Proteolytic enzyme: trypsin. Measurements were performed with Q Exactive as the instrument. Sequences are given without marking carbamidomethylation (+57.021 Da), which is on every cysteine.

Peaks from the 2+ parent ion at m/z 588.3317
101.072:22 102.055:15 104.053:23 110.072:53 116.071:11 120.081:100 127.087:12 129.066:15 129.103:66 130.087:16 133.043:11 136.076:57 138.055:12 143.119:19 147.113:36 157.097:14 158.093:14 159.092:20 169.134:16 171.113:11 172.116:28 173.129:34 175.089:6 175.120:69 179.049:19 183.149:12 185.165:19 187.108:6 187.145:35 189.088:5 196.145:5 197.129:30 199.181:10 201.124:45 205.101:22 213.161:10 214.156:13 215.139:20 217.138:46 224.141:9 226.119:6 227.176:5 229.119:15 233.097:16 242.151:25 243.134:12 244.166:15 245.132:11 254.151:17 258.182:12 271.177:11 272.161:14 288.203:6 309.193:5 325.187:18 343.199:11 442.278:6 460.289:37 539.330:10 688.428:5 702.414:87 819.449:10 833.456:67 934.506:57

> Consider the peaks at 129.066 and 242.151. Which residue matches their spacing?
The gap equals 113.085 and corresponds to leucine or isoleucine (L/I), which has a residue mass of 113.084.

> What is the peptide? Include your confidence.
  AGLTMIETALR (90%)

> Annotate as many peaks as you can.
101.072 → a2
102.055 → E immonium
104.053 → M immonium
129.066 → b2
158.093 → y1-NH3
175.120 → y1
214.156 → a3
224.141 → b3-H2O
242.151 → b3
254.151 → int GLT-H2O
271.177 → y2-NH3
272.161 → int GLT
288.203 → y2
325.187 → b4-H2O
343.199 → b4
442.278 → y4-H2O
460.289 → y4
702.414 → y6
833.456 → y7
934.506 → y8

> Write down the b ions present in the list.
b2, b3 and b4.

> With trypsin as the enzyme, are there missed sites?
No missed sites.

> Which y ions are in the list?
y1, y2, y4, y6, y7 and y8.

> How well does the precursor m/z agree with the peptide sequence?
The theoretical value, m/z 588.3263, yields a relative error of +9.2 ppm.